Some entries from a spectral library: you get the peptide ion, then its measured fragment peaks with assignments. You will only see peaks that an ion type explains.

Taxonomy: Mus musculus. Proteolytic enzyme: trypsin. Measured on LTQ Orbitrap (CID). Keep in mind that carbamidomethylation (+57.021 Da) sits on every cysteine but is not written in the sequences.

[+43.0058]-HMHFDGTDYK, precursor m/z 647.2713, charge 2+
{292.165, 7} = y2-H2O
{310.176, 100} = y2
{583.272, 37} = y5
{638.755, 32} = precursor-NH3++
{698.298, 13} = y6
{711.265, 12} = b5
{845.366, 25} = y7
{982.424, 26} = y8
{984.360, 44} = b8
{1113.465, 14} = y9
Confidence in the match: 0.85